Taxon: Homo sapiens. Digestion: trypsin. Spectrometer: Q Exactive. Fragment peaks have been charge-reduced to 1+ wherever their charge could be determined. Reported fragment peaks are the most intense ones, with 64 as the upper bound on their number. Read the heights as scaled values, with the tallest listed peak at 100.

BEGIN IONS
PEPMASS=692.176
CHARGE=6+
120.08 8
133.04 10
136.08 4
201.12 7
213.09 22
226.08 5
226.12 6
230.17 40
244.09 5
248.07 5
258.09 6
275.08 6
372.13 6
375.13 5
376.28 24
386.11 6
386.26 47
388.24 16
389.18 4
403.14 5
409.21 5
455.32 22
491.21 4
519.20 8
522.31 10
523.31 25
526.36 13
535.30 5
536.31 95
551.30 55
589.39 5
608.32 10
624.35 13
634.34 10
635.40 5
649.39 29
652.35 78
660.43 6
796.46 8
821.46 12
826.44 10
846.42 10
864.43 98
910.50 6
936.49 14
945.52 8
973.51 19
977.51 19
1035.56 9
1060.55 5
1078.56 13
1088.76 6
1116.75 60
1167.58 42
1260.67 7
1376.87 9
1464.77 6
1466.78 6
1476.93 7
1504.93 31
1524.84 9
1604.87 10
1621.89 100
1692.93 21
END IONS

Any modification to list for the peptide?
Yes - a TMT 6/10/11-plex tag on the N-terminus, carbamidomethylation on C12, carbamidomethylation on C18, a TMT 6/10/11-plex tag on K23, carbamidomethylation on C25, carbamidomethylation on C29 and a TMT 6/10/11-plex tag on K30.

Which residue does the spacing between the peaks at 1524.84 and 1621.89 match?
Subtraction gives 97.05, which matches the residue mass of proline (P) (97.05).

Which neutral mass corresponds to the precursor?
Subtract 1.00728 from the m/z and multiply the result by 6: 4147.012 Da.

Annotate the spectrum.
imm(F) 120.08
imm(C(cam)) 133.04
imm(Y) 136.08
int PD 213.09
int NE-H2O 226.08
tag ion 230.17
int NE 244.09
int SC[+57.0215] 248.07
int PC[+57.0215] 258.09
int C[+57.0215]N 275.08
int PC[+57.0215]N 372.13
int C[+57.0215]VD 375.13
y1+ 376.28
b2+ 388.24
int C[+57.0215]NQ 403.14
int PK[+229.1629] 455.32
int PC[+57.0215]NF 519.20
a3+ 523.31
int APK[+229.1629] 526.36
y2+ 536.31
b3+ 551.30
a4+ 624.35
b4-H2O+ 634.34
y3+ 649.39
b4+ 652.35
y4+ 796.46
int PK[+229.1629]PC[+57.0215]N 826.44
b6-H2O+ 846.42
b6+ 864.43
y5+ 910.50
int PK[+229.1629]PC[+57.0215]NF 973.51
b7+ 977.51
b8-H2O+ 1060.55
b8+ 1078.56
y7+ 1167.58
y8+ 1524.84
y9-NH3+ 1604.87
y9+ 1621.89
y10+ 1692.93

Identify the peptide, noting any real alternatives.
[+229.1629]-TGYTPDITGTSC[+57.0215]VDLNEC[+57.0215]NQAPK[+229.1629]PC[+57.0215]NFIC[+57.0215]K[+229.1629] [99%]

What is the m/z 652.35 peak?
Assignment for m/z 652.35: b4+, i.e. the first 4 residues (TGYT), charge 1+.

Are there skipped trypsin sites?
None were missed.

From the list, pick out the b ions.
b2, b3, b4, b6, b7 and b8.

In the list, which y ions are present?
y1, y2, y3, y4, y5, y7, y8, y9 and y10.